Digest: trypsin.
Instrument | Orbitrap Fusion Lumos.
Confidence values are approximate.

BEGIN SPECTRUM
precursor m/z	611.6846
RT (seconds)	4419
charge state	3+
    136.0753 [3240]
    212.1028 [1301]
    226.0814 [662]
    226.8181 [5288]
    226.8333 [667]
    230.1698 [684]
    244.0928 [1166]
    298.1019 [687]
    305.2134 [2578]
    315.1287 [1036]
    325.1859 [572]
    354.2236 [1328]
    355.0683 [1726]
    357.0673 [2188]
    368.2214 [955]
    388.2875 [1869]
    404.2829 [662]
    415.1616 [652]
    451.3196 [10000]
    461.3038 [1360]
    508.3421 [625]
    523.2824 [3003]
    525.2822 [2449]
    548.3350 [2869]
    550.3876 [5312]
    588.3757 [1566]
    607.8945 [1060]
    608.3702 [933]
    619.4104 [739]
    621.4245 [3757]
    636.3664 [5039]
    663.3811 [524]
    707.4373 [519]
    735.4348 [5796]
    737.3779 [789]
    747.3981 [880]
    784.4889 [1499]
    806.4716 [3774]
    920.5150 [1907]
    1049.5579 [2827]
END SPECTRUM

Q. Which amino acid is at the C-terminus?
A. It is lysine (K).

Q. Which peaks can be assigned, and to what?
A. 136.0753 (imm Y); 226.0814 (NE-H2O internal); 244.0928 (NE internal); 305.2134 (tag ion); 315.1287 (ANE internal); 451.3196 (y1); 523.2824 (b1); 550.3876 (y2); 608.3702 (a2); 621.4245 (y3); 636.3664 (b2); 707.4373 (a3); 735.4348 (b3); 784.4889 (y4); 806.4716 (b4); 920.5150 (b5); 1049.5579 (b6)

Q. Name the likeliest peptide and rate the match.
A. [+304.2071]-W[+31.9898]LVANEYAVK[+304.2071]
Confidence: very likely, 90%